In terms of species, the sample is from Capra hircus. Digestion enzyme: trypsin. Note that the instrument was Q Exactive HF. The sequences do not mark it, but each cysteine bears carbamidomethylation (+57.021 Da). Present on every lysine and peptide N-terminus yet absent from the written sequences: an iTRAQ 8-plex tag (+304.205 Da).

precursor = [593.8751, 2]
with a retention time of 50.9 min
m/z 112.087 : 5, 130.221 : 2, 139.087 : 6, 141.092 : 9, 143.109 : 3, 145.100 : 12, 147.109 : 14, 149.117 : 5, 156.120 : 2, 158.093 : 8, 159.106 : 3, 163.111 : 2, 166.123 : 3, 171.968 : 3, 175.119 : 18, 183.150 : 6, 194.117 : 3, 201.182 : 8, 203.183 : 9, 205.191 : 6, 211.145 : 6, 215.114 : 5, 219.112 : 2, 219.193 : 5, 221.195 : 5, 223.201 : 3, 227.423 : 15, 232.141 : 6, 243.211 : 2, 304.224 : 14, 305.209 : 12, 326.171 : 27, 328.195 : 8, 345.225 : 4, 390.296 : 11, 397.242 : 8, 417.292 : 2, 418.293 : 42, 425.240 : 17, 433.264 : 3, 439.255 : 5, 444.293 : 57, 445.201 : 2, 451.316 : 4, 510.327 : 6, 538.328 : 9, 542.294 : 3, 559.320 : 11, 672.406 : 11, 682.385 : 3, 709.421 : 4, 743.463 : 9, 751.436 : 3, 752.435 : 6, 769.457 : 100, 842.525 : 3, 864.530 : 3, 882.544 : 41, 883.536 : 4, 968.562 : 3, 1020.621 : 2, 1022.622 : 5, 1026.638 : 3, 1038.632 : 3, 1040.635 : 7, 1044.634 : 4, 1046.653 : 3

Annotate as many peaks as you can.
y1 = 175.119 | y2 = 232.141 | y3 = 345.225 | y4 = 444.293 | y5 = 559.320 | y6 = 672.406 | y7 = 769.457 | b1 = 418.293 | b4 = 743.463 | b5 = 842.525 | y1-NH3 = 158.093 | y2-NH3 = 215.114 | y3-NH3 = 328.195 | y5-NH3 = 542.294 | y7-H2O = 751.436 | y7-NH3 = 752.435 | a1 = 390.296 | int PL-CO = 183.150 | int PL = 211.145 | int PLD = 326.171 | int PLDV = 425.240 | int PLDVL = 538.328 | imm(R-NH3) = 112.087

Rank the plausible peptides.
LPLDVLGR, secure, 99%

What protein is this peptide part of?
Epidermal growth factor receptor pathway substrate 15 like 1 (EPS15L1, A0A452F5F5), residues 174 to 181; the same sequence is also encoded elsewhere (other genes: 2).

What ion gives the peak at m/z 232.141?
Ion y2 is the peak at m/z 232.141: the last 2 residues (GR), charge 1+.

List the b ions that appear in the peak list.
b1, b4 and b5.